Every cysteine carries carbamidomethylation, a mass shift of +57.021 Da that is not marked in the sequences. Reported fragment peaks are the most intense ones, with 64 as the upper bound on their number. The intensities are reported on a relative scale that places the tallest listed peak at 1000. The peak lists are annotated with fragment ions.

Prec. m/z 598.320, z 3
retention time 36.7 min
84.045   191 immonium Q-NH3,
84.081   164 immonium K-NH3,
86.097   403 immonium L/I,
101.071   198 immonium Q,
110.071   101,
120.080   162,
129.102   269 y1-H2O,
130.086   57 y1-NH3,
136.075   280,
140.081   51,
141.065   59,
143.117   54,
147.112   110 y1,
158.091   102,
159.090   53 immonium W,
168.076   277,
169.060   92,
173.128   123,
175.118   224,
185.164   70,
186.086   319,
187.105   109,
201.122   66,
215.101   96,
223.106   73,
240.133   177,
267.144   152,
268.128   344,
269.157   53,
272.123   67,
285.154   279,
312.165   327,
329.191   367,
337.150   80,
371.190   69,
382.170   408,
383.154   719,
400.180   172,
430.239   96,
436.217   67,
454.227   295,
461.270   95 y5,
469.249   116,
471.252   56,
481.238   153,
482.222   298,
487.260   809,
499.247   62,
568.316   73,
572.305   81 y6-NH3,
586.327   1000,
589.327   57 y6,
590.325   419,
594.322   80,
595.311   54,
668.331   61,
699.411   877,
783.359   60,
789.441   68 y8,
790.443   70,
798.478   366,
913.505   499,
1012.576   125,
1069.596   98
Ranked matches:
1) KIWDSTSSVTVQGGSLK, strong, 90%
Modified residues: none; Share of listed intensity explained: 13%; Organism: Phaeodactylum tricornutum; Neutral mass: 1791.938 Da

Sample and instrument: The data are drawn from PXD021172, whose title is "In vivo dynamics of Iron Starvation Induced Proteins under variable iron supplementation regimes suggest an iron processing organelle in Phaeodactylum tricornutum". The sample was sourced from Phaeodactylum tricornutum. Conditions of this sample: material: cells. Protease: trypsin. Tandem mass spectra were obtained on Q Exactive Plus.